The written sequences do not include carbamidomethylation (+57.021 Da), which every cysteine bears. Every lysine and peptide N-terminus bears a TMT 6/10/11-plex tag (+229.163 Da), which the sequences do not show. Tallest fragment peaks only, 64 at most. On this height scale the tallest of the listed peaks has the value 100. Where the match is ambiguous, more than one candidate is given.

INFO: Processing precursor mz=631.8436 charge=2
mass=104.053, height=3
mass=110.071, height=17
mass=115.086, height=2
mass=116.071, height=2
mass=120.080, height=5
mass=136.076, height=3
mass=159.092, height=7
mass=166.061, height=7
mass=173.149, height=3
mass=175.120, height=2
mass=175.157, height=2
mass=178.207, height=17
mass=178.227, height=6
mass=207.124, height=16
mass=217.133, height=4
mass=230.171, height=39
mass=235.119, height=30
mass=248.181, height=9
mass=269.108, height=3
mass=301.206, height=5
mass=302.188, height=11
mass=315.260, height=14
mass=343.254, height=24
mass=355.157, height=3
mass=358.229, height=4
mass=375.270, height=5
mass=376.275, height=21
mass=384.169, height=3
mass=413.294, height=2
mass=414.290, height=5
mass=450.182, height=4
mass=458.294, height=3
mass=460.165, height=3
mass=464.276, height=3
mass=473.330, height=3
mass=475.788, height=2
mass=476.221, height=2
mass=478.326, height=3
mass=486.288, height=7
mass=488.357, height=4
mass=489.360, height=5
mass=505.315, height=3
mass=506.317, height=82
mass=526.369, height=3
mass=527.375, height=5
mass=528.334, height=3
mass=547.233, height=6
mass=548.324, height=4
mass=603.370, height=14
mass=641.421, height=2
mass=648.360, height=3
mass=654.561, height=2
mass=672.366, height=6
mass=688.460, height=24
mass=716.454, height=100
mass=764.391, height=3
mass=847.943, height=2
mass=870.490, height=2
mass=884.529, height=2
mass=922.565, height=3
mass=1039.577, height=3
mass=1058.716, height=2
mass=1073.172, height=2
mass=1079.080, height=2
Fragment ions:
450.182  y3
547.233  y4
343.254  b1
506.317  b2
603.370  b3
716.454  b4
475.788  b6^2
315.260  a1
478.326  a2
688.460  a4
207.124  internal PH-28
235.119  internal PH
269.108  internal HM
104.053  imm. M
110.071  imm. H
136.076  imm. Y
230.171  cleaved tag
Putative IDs:
- IYPLPHMY, 98%
Theoretical neutral mass: 1261.6732 Da; Error: -0.4 ppm; Explained intensity: 65%; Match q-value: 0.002

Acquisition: The sample material stems from Mus musculus. The digestion used trypsin. For these measurements the instrument was LTQ Orbitrap Elite and fragmentation was done by HCD.